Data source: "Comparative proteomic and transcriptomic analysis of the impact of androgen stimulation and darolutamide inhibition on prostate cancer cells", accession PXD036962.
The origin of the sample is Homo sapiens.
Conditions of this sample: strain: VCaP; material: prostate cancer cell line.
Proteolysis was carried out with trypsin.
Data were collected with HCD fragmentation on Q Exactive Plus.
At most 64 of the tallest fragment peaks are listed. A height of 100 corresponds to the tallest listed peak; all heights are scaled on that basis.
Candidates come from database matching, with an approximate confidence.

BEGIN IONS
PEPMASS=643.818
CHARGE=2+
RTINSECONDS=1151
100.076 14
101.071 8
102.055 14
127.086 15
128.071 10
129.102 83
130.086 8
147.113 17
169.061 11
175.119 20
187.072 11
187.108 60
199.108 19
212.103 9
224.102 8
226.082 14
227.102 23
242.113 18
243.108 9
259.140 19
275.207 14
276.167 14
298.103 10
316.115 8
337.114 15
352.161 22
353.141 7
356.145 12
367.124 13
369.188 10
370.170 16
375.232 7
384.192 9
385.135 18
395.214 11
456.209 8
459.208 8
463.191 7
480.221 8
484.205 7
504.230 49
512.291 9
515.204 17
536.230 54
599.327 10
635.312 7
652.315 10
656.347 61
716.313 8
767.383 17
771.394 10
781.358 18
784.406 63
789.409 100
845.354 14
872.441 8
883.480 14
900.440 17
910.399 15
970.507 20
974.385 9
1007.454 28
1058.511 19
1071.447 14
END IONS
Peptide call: (fo)-VNQQPNTSDKK
Probability correct: 80%
Runners-up: none
Neutral mass: 1285.621 Da
Ion assignments:
- 789.409: y7
- 129.102: y1-H2O
- 352.161: b3-H2O
- 242.113: b2
- 900.440: y8-NH3
- 147.113: y1
- 370.170: b3
- 275.207: y2
- 100.076: a1
- 771.394: y7-H2O
- 128.071: b1
- 224.102: b2-H2O
- 101.071: immonium Q
- 130.086: y1-NH3
- 480.221: b4-H2O
- 635.312: precursor-NH3++
Apparently also in the isolation window: EGESVQGSHVTR (2+, m/z 643.31): y1 175.119, b2 187.072, y2 276.167, b3 316.115, y3 375.232, y4 512.291, y5 599.327, y6 656.347, y7 784.406, y8 883.480, y9 970.507